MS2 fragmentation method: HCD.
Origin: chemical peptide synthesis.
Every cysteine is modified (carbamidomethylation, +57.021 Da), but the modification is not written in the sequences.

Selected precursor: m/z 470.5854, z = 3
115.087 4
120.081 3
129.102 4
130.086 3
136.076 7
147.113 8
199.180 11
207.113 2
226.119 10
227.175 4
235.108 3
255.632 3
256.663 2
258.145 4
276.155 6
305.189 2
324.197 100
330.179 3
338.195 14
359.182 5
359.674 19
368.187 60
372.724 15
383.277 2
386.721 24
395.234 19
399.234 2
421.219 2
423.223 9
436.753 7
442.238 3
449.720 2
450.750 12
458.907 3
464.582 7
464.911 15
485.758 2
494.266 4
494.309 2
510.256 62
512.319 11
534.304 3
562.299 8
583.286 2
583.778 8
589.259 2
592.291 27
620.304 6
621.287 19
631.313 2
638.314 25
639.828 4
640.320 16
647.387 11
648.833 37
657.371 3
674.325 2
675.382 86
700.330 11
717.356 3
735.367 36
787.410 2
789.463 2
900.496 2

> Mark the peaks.
imm F at 120.081 | y1-H2O at 129.102 | y1-NH3 at 130.086 | imm Y at 136.076 | y1 at 147.113 | a2 at 199.180 | int SF-CO at 207.113 | int PQ at 226.119 | b2 at 227.175 | int SF at 235.108 | y4 2+ at 255.632 | b4 2+ at 256.663 | y2-H2O at 258.145 | y2 at 276.155 | b5 2+ at 338.195 | y6-H2O 2+ at 359.182 | y6-NH3 2+ at 359.674 | y6 2+ at 368.187 | b3 at 383.277 | b6 2+ at 386.721 | int LRE at 399.234 | y3 at 423.223 | b7-NH3 2+ at 442.238 | y7 2+ at 449.720 | b7 2+ at 450.750 | parent-H2O 3+ at 464.582 | parent-NH3 3+ at 464.911 | b8-NH3 2+ at 485.758 | b8 2+ at 494.266 | b4-H2O at 494.309 | y4 at 510.256 | b4 at 512.319 | int LREY at 562.299 | y9-H2O 2+ at 583.286 | y9-NH3 2+ at 583.778 | int PQSFE at 589.259 | y9 2+ at 592.291 | y5-H2O at 620.304 | y5-NH3 at 621.287 | y5 at 638.314 | y10-H2O 2+ at 639.828 | y10-NH3 2+ at 640.320 | a5 at 647.387 | y10 2+ at 648.833 | b5-H2O at 657.371 | b5 at 675.382 | y6-H2O at 717.356 | y6 at 735.367 | b7 at 900.496

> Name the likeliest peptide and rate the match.
LLREYPQSFEK 0.99

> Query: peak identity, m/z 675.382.
The peak at m/z 675.382 is the ion b5, which here means the first 5 residues (LLREY), charge 1+.

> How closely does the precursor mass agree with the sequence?
Compared with the calculated m/z (470.5856), the error amounts to -0.5 ppm.

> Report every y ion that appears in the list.
y1, y2, y3, y4, y5, y6, y7, y9 and y10.

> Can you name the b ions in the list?
b2, b3, b4, b5, b6, b7 and b8.